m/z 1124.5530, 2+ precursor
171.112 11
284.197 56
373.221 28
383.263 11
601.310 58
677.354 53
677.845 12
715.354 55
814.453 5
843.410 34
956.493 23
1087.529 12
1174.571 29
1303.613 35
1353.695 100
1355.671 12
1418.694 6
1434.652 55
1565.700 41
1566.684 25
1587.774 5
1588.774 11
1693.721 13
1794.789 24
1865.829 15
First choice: AVIVATQMMESMIQNPMPTR (confidence 0.99)
Molecular formula: C94H162N26O29S4
Precursor error: +1.4 ppm
Cleavages seen: 15 of 19
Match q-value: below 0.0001
Protein match: Pyruvate kinase (pykA, Q88N54)
Location: 277-296
Neutral mass: 2247.091 Da
Residues the ladder does not order: A1-V2, P16-M17, P18-R20
Assignments: 373.221 [y3] | 601.310 [y5] | 715.354 [y6] | 843.410 [y7] | 956.493 [y8] | 1087.529 [y9] | 1174.571 [y10] | 1303.613 [y11] | 1434.652 [y12] | 1565.700 [y13] | 1693.721 [y14] | 1794.789 [y15] | 1865.829 [y16] | 171.112 [b2] | 284.197 [b3] | 383.263 [b4] | 814.453 [b8]

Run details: Origin (species): Pseudomonas putida KT2440. Recorded for this sample: strain: PaW85 (KT2440 isogenic); material: whole cells; genotype: wild type; medium: M9 glucose + casamino acids; time: mid-log phase. Digested with trypsin. What were the spectra measured on? LTQ Orbitrap XL.